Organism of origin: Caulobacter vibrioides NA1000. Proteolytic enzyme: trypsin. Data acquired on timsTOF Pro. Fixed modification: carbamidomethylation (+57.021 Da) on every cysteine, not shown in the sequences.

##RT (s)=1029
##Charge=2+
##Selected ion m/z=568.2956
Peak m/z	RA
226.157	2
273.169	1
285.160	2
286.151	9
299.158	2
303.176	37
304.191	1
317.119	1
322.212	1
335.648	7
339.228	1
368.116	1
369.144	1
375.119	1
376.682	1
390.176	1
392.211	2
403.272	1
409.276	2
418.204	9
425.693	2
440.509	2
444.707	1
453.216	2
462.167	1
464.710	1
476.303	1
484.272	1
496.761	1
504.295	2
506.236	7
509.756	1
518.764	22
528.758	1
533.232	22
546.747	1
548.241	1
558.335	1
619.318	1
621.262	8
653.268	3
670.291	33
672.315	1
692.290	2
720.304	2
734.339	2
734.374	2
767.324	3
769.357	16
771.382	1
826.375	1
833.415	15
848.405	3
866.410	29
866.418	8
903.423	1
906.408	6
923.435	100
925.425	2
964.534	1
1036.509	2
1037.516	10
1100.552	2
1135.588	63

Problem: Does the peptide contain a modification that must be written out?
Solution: No, none to report.

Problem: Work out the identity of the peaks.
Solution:
303.176 y2
418.204 y3
533.232 y4
670.291 y5
335.648 y5^2
769.357 y6
866.410 y7
923.435 y8
1036.509 y9
518.764 y9^2
833.415 b8
286.151 y2-17
653.268 y5-17
848.405 y7-18
906.408 y8-17
453.216 y8-18^2
509.756 y9-18^2
1135.588 precursor

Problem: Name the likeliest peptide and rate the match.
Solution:
- VLGPVHDDQR 0.99

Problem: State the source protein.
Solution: Very-long-chain acyl-CoA synthetase (CCNA_02384, A0A0H3CAI6), residues 159 to 168.

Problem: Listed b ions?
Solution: b8.

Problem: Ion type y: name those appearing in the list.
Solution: y2, y3, y4, y5, y6, y7, y8 and y9.

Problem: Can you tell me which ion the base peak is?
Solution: mz=923.435; ion=y8; description=the last 8 residues (GPVHDDQR), charge 1+